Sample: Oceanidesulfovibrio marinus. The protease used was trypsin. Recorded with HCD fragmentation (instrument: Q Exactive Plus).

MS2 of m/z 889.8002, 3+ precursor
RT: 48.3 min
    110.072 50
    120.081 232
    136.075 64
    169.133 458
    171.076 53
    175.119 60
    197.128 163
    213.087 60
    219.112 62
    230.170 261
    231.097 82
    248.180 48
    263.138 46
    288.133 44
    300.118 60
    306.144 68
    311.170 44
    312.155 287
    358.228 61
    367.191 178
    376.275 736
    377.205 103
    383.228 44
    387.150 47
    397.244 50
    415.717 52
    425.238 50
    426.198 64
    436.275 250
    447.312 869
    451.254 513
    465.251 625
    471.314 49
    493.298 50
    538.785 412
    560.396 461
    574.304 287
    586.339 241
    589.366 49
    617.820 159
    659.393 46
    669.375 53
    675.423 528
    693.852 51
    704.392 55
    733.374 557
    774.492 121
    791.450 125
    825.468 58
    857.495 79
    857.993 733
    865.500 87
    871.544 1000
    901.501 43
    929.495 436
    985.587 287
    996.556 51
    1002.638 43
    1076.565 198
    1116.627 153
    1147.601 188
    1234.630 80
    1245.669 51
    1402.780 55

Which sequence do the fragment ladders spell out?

The neutral mass calculated from the precursor m/z 889.8002 and charge 3+ is 2666.379 Da.

y series, C-terminal residue first, counted from water plus a proton (19.018):
y1 376.275: +357.257 = K(+229.16)
y2 447.312: +71.037 = A
y3 560.396: +113.084 = L/I
y4 675.423: +115.027 = D
y5 774.492: +99.069 = V
y6 871.544: +97.052 = P
y7 985.587: +114.043 = N
y8 1116.627: +131.040 = M
y9 1245.669: +129.042 = E
Last y ion to MH+: 1421.72 = residues not identified by this step

From the N-terminus, the b series, with one proton (1.007) as its origin:
b1 358.228: +357.221 = Q with the terminal +229.16
b2 471.314: +113.086 = L/I
b3 586.339: +115.025 = D
b4 733.374: +147.035 = M(+15.99)
b6 929.495: +196.121 = a gap (could be P + V, in either order)
b7 1076.565: +147.070 = F
b8 1147.601: +71.036 = A
b9 1234.630: +87.029 = S

Between the cleavages of b 1234.630 and y 1245.669, by the precursor mass: 188.09 = a gap (could be S + T, in either order)

Putting the steps together: (+229.16)-QLDM(+15.99)<196.121>FAS<188.09>EMNPVDLAK(+229.16). This is not a full sequence. Any L could be I.

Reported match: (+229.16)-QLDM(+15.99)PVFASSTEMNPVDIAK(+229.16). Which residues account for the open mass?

Gap 196.121 -> PV (196.121)
Gap 188.09 -> ST (188.080)
Whole peptide: calculated 2666.370 Da, measured 2666.379.

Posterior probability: 0.99
Fragment ions: {"120.081": "imm F", "169.133": "internal-PV-CO", "197.128": "internal-PV", "213.087": "internal-TE-H2O", "219.112": "internal-FA", "230.170": "intact tag", "231.097": "internal-TE", "288.133": "internal-FAS-H2O", "306.144": "internal-FAS", "311.170": "internal-NPV", "312.155": "internal-PVD", "358.228": "b1", "376.275": "y1", "425.238": "internal-PVDI", "426.198": "internal-NPVD", "436.275": "y6++", "447.312": "y2", "471.314": "b2", "493.298": "y7++", "560.396": "y3", "586.339": "b3", "669.375": "b4-CH4SO", "675.423": "y4", "733.374": "b4", "774.492": "y5", "865.500": "b6-CH4SO", "871.544": "y6", "901.501": "a6", "929.495": "b6", "985.587": "y7", "1076.565": "b7", "1116.627": "y8", "1147.601": "b8", "1234.630": "b9", "1245.669": "y9"}